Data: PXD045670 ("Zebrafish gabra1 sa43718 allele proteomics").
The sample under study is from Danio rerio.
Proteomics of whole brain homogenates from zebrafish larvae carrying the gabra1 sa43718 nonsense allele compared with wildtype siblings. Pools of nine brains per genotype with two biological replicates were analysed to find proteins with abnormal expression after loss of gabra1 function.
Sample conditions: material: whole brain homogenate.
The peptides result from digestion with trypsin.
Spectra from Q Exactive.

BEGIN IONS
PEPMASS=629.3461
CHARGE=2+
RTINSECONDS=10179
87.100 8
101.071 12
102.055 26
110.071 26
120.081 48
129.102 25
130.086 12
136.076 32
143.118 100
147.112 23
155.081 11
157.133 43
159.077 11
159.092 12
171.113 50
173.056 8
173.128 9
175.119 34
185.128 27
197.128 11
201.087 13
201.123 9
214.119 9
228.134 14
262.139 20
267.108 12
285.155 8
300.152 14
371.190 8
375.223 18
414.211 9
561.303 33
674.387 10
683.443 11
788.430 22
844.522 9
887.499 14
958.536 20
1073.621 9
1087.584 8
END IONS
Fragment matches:
immonium E	102.055
y_1-H2O+	129.102
y_1-NH3+	130.086
a_2+	143.118
y_1+	147.112
immonium W	159.092
b_2+	171.113
internal-EA	201.087
internal-VN	214.119
internal-NI	228.134
y_2+	262.139
internal-AVN	285.155
b_3+	300.152
b_4+	371.190
y_3+	375.223
internal-NIW	414.211
y_4+	561.303
y_5+	674.387
y_6+	788.430
y_7+	887.499
y_8+	958.536
y_9+	1087.584
Plausible peptides:
1. GLEAVNIWLDK - 99%
Modified residues: none
Error: +0.9 ppm
Intensity explained: 59%
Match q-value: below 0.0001
Taxon: Danio rerio
Observed mass: 1256.678 Da
Stretches of unproven order: G1-L2